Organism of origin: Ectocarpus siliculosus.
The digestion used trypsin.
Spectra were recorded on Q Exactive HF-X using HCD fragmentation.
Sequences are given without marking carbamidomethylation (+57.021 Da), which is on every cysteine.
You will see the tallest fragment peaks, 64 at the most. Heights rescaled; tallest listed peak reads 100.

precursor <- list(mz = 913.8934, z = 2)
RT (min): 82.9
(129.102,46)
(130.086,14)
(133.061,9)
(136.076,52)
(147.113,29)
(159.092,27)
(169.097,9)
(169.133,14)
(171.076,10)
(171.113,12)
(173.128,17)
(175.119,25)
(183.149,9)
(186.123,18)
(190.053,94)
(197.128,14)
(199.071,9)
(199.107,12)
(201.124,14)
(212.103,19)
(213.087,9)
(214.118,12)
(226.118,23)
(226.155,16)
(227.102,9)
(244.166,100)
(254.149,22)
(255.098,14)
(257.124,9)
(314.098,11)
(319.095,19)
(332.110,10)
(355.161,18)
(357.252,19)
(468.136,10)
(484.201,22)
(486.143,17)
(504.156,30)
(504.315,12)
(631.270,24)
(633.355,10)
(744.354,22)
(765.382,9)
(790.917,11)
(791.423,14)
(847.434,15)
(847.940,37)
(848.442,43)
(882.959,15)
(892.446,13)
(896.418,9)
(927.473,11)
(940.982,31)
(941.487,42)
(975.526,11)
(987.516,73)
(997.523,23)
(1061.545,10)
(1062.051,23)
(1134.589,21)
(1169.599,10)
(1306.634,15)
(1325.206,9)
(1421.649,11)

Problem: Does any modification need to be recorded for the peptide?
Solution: Yes. Present: acetylation on the N-terminus and oxidation on M1.

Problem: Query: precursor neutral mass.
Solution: (m/z − 1.00728) × 2 = 1825.772 Da.

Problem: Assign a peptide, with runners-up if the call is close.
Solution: (+42.01)-M(+15.99)ESDGDFPQEEFLPK (99%)

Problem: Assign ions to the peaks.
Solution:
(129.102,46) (y1-H2O)
(130.086,14) (y1-NH3)
(133.061,9) (?)
(136.076,52) (?)
(147.113,29) (y1)
(159.092,27) (?)
(169.097,9) (?)
(169.133,14) (?)
(171.076,10) (?)
(171.113,12) (?)
(173.128,17) (?)
(175.119,25) (?)
(183.149,9) (?)
(186.123,18) (?)
(190.053,94) (b1)
(197.128,14) (?)
(199.071,9) (?)
(199.107,12) (?)
(201.124,14) (?)
(212.103,19) (?)
(213.087,9) (?)
(214.118,12) (?)
(226.118,23) (?)
(226.155,16) (y2-H2O)
(227.102,9) (?)
(244.166,100) (y2)
(254.149,22) (?)
(255.098,14) (b2-CH4SO)
(257.124,9) (?)
(314.098,11) (internal-ESD-H2O)
(319.095,19) (b2)
(332.110,10) (internal-ESD)
(355.161,18) (internal-PQE)
(357.252,19) (y3)
(468.136,10) (?)
(484.201,22) (internal-PQEE)
(486.143,17) (?)
(504.156,30) (?)
(504.315,12) (y4)
(631.270,24) (internal-PQEEF)
(633.355,10) (y5)
(744.354,22) (internal-PQEEFL)
(765.382,9) (?)
(790.917,11) (?)
(791.423,14) (?)
(847.434,15) (?)
(847.940,37) (?)
(848.442,43) (?)
(882.959,15) (?)
(892.446,13) (?)
(896.418,9) (?)
(927.473,11) (?)
(940.982,31) (?)
(941.487,42) (?)
(975.526,11) (?)
(987.516,73) (y8)
(997.523,23) (?)
(1061.545,10) (?)
(1062.051,23) (?)
(1134.589,21) (y9)
(1169.599,10) (?)
(1306.634,15) (y11)
(1325.206,9) (?)
(1421.649,11) (y12)

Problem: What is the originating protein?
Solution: Farnesyl pyrophosphate synthase (FPPS, D8LGP5), residues 1 to 15.

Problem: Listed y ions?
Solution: y1, y2, y3, y4, y5, y8, y9, y11 and y12.

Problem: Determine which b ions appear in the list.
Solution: b1 and b2.

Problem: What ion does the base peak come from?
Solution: m/z 244.166 corresponds to y2, i.e. the last 2 residues (PK), charge 1+.